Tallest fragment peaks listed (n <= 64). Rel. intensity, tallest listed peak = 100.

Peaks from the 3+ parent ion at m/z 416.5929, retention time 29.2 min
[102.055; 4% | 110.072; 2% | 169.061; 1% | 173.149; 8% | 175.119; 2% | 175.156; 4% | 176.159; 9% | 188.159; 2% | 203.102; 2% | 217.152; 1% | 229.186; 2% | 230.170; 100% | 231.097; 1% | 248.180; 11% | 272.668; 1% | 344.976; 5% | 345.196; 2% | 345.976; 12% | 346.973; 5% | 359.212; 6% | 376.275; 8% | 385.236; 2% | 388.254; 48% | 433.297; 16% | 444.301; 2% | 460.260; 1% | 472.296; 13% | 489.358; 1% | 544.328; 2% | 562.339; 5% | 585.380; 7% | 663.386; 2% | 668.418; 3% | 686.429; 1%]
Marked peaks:
- 376.275: y1
- 489.358: y2
- 359.212: b1
- 460.260: b2
- 102.055: immonium E
- 230.170: tag ion
What it could be:
#1 [+229.1629]-ETIGELK[+229.1629] - highly likely, 90%
Modifications: a TMT 6/10/11-plex tag on the N-terminus and a TMT 6/10/11-plex tag on K7
Theoretical neutral mass: 1246.7538 Da
Error: +2.4 ppm
Backbone bonds with an ion: 4 of 6
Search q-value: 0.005
Protein match: Polysaccharide biosynthesis tyrosine autokinase (E8L03_20185, A0ABX6NK86)
Measured neutral mass: 1246.757 Da

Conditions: Sample: Oceanidesulfovibrio marinus. Recorded for this sample: run type: fraction series; strain: CS1; material: cells. The sample was digested using trypsin. Acquired on Q Exactive Plus with HCD.